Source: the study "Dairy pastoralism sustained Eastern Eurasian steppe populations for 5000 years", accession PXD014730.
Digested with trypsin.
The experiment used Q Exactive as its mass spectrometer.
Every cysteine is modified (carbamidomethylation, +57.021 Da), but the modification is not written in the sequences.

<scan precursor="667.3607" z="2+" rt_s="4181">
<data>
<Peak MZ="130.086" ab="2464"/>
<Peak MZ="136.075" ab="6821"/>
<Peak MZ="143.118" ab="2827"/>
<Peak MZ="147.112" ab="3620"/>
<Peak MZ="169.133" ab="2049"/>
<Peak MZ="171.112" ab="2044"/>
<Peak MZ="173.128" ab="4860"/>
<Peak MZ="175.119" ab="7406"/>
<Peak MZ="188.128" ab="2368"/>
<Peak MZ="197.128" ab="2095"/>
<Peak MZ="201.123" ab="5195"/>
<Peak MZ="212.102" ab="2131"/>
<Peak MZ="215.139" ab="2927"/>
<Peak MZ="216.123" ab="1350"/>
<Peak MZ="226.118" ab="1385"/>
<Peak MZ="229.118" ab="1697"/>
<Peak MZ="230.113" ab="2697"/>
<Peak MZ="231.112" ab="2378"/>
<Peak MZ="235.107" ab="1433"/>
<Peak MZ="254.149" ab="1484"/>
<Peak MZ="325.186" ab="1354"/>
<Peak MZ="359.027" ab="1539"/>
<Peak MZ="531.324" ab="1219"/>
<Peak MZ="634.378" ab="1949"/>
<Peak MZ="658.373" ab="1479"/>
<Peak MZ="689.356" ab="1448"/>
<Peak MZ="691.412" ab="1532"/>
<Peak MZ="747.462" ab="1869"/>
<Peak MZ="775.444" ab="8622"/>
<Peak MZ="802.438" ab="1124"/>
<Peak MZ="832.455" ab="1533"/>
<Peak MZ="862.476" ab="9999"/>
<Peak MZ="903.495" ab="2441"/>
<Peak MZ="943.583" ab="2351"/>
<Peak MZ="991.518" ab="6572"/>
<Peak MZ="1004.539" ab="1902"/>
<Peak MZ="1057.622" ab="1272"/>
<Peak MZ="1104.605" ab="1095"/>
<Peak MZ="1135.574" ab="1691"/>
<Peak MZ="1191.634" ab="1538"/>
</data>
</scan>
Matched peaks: 175.119 = y1+, 212.102 = b3-H2O+, 230.113 = b3+, 325.186 = b4-H2O+, 531.324 = y5+, 775.444 = y7+, 862.476 = y8+, 991.518 = y9+, 1104.605 = y10+, 1191.634 = y11+
Hits:
1) AASLESPFGLVSR (prob. 0.99)
Modifications: none
Elemental formula: C59H96N16O19
Precursor error: +2.3 ppm
Bonds covered: 7 of 12
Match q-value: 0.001
Precursor neutral mass: 1332.707 Da